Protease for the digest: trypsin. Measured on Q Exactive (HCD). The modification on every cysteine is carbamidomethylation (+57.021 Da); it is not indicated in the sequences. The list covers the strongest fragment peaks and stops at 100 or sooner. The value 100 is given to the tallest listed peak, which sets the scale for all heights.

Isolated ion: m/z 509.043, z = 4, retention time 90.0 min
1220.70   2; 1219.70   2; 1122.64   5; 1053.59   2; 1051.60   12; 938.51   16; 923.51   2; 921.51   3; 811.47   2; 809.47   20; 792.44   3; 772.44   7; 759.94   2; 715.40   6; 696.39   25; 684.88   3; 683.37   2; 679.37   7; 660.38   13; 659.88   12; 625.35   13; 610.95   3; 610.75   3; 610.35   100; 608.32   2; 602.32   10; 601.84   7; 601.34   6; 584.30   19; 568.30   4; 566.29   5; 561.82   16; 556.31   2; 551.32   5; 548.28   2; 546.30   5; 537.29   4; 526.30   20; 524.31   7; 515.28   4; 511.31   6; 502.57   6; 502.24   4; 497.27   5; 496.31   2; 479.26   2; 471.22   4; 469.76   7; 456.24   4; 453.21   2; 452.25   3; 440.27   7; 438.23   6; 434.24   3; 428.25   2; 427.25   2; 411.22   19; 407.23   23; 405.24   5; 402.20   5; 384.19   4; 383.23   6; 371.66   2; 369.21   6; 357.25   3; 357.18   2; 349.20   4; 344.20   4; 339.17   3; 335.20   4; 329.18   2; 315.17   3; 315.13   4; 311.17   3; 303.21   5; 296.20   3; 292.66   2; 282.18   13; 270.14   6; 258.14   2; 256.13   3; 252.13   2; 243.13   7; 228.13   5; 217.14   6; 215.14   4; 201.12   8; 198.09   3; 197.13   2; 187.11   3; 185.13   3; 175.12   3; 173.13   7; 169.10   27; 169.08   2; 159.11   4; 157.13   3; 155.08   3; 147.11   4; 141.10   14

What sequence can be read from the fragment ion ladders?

The precursor's neutral mass is 2032.143 Da, given m/z 509.043 and charge 4+.

y series (read from the C-terminus; start 19.018, water plus a proton):
y1 147.11: +128.09 = K
y2 303.21: +156.10 = R
y3 440.27: +137.06 = H
y4 511.31: +71.04 = A
y5 625.35: +114.04 = N
y6 696.39: +71.04 = A
y7 809.47: +113.08 = L/I
y8 938.51: +129.04 = E
y9 1051.60: +113.09 = L/I
y10 1122.64: +71.04 = A
y11 1219.70: +97.06 = P
Delta mass, final y ion to intact peptide (MH+): 813.45 = a stretch of undetermined residues

Reading the b ions from the N-terminus, with a proton (1.007) as the start:
b2 201.12: +200.11 = a gap that may be L/I + S, or T + V (this step gives no order)
b 515.28: +314.16 = a gap that may be K + W (this step gives no order)
b 602.32: +87.04 = S
b 715.40: +113.08 = L/I

The complement of y 1219.70 lies 99.06 from b 715.40: V

Partial sequence: [200.11 Da][314.16 Da]SLVPALELANAHRK. Leu and Ile weigh the same, so both are written L.

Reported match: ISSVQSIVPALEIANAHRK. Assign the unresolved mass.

200.11 = IS (calculated 200.116)
314.16 = SVQ (calculated 314.159)
Total: 2032.143 Da calculated, 2032.143 Da from the precursor.

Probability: 99%
Ions assigned: 147.11 is y1 | 303.21 is y2 | 440.27 is y3 | 511.31 is y4 | 625.35 is y5 | 696.39 is y6 | 809.47 is y7 | 405.24 is y7++ | 938.51 is y8 | 469.76 is y8++ | 1051.60 is y9 | 526.30 is y9++ | 1122.64 is y10 | 561.82 is y10++ | 1219.70 is y11 | 610.35 is y11++ | 407.23 is y11+++ | 659.88 is y12++ | 759.94 is y14++ | 201.12 is b2 | 515.28 is b5 | 602.32 is b6 | 715.40 is b7 | 608.32 is y5-NH3 | 679.37 is y6-NH3 | 792.44 is y7-NH3 | 601.34 is y11-H2O++ | 601.84 is y11-NH3++ | 270.14 is b3-H2O | 369.21 is b4-H2O | 497.27 is b5-H2O | 584.30 is b6-H2O | 173.13 is a2 | 141.10 is internal PA-CO | 157.13 is internal AL-CO | 159.11 is internal SV-CO | 169.10 is internal PA | 185.13 is internal AL | 187.11 is internal SV | 197.13 is internal VP | 215.14 is internal LE-CO | 228.13 is internal VQ | 243.13 is internal LE | 282.18 is internal PAL | 311.17 is internal QSI-H2O | 315.17 is internal SVQ | 329.18 is internal QSI | 402.20 is internal SSVQ | 411.22 is internal PALE | 427.25 is internal ALEI | 428.25 is internal VQSI | 524.31 is internal PALEI | 660.38 is y12++ isotope | 1220.70 is y11 isotope